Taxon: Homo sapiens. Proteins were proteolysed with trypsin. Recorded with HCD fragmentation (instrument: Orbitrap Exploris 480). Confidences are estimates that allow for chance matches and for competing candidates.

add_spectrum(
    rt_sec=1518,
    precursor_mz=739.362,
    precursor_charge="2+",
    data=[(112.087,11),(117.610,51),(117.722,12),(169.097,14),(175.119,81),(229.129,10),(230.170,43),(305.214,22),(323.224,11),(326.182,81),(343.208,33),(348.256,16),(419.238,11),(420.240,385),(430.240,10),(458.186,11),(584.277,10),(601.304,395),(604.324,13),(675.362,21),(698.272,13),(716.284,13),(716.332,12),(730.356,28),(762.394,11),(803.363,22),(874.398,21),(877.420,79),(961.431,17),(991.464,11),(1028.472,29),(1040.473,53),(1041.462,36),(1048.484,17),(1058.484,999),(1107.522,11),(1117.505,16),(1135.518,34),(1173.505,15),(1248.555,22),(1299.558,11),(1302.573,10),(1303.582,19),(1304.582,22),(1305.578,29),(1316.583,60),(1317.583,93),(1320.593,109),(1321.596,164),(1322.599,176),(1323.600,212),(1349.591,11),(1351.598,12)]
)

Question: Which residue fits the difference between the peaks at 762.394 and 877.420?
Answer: Spacing 115.026 -> asparagine (N) with deamidation, residue mass 115.027.

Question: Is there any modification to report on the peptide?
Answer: Yes; a TMTpro tag on the N-terminus and deamidation on N6.

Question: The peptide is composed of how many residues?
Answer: The peptide has 13 residues.

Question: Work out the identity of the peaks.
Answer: R-NH3 immonium (112.087), internal PA (169.097), y1 (175.119), y2-NH3 (229.129), tag ion (305.214), y3-NH3 (326.182), y3 (343.208), b1 (420.240), y4 (430.240), internal PSASN[Deamidated] (458.186), y7-NH3 (584.277), y7 (601.304), b3 (604.324), b4 (675.362), y8 (716.332), p-H2O++ (730.356), b5 (762.394), y9 (803.363), y10 (874.398), b6 (877.420), y11 (961.431), b8 (991.464), y12-H2O (1040.473), y12-NH3 (1041.462), b9 (1048.484), y12 (1058.484), a10 (1107.522), b10-H2O (1117.505), b10 (1135.518)

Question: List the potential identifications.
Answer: [TMTpro]-DPSASN[Deamidated]GGGSPAR
Estimated probability: 99%

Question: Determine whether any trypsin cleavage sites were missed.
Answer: Missed sites: 0.